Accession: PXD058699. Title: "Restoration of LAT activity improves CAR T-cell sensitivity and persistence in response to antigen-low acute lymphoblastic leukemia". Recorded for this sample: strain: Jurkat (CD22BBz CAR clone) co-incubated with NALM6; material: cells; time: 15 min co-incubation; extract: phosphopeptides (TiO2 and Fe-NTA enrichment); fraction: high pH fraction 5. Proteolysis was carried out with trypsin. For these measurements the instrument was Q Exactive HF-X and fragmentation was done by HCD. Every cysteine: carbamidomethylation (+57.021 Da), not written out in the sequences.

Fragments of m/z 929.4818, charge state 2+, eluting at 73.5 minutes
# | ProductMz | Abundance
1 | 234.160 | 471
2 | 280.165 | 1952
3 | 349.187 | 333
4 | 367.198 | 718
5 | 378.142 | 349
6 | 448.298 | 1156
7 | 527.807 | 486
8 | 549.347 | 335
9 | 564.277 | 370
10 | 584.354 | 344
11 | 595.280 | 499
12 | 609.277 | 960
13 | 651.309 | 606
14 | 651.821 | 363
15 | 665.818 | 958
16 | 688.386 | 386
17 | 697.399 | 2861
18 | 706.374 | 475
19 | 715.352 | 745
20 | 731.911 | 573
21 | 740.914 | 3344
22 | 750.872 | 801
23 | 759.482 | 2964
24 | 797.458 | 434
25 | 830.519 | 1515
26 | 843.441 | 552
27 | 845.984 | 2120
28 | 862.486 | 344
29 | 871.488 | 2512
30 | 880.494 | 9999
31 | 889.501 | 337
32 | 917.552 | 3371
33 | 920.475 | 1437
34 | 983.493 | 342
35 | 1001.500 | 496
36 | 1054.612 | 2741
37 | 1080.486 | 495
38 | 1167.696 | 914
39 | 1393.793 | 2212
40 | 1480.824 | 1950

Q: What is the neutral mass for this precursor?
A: By the relation M = (m/z − 1.00728) × 2, M is 1856.949 Da.

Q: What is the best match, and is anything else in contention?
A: S(ph)PISPELHSAPLTPVAR(+6)
How sure: high

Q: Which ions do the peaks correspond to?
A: 880.494 = p-H3PO4++; 917.552 = y9; 740.914 = y14++; 759.482 = y7; 697.399 = y13++; 1054.612 = y10; 1393.793 = y13; 845.984 = y16++; 280.165 = b3-H3PO4; 1480.824 = y14; 830.519 = y8; 920.475 = p-H2O++; 448.298 = y4; 1167.696 = y11; 367.198 = b4-H3PO4; 731.911 = y14-H2O++; 843.441 = b8-H3PO4; 1001.500 = b10-H3PO4; 527.807 = y10++; 706.374 = b7-H3PO4; 797.458 = y15++; 564.277 = int. PELHS; 378.142 = b3; 584.354 = y11++; 549.347 = y5

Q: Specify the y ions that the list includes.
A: y4, y5, y7, y8, y9, y10, y11, y13, y14, y15 and y16.

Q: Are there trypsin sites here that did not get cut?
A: None were missed.

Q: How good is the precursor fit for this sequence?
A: By calculation the m/z is 929.4819, which means an error of -0.1 ppm.

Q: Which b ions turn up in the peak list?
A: b3.